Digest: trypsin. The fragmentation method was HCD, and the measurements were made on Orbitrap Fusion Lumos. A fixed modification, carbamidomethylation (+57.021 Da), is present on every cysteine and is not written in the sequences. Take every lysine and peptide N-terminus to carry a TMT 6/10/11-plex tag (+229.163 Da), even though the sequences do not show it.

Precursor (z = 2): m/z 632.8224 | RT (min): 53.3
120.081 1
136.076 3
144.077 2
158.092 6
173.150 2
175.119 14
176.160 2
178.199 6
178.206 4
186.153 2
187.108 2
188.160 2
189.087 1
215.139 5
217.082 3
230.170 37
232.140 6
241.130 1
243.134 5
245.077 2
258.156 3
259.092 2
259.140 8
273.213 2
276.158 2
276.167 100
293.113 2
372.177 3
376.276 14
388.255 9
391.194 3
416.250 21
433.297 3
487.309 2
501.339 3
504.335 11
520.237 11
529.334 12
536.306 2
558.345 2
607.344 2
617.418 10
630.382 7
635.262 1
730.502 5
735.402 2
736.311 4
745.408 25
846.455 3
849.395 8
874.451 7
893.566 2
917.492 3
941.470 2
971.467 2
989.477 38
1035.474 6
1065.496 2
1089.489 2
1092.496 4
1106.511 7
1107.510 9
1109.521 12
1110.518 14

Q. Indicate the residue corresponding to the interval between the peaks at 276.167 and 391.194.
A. The observed gap, 115.027, agrees with the residue mass of aspartate (D), 115.027.

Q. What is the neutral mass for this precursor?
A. Neutral mass = 2 × (m/z − 1.00728) = 1263.630 Da.

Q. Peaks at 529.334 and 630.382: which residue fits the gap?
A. The observed gap, 101.048, agrees with the residue mass of threonine (T), 101.048.

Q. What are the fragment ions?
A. 175.119 is y1, 276.167 is y2, 391.194 is y3, 520.237 is y4, 635.262 is y5, 736.311 is y6, 849.395 is y7, 416.250 is b1, 529.334 is b2, 630.382 is b3, 745.408 is b4, 874.451 is b5, 989.477 is b6, 158.092 is y1-NH3, 258.156 is y2-H2O, 259.140 is y2-NH3, 971.467 is b6-H2O, 388.255 is a1, 501.339 is a2, 846.455 is a5, 189.087 is internal-TD-CO, 215.139 is internal-LT, 217.082 is internal-TD, 245.077 is internal-DE, 230.170 is whole tag

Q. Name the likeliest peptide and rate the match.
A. WLTDEDTR (prob. 99%)

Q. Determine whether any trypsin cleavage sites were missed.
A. The peptide contains none.

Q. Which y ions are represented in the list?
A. y1, y2, y3, y4, y5, y6 and y7.

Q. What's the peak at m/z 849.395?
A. The ion observed at m/z 849.395 is y7. It represents the last 7 residues (LTDEDTR), charge 1+.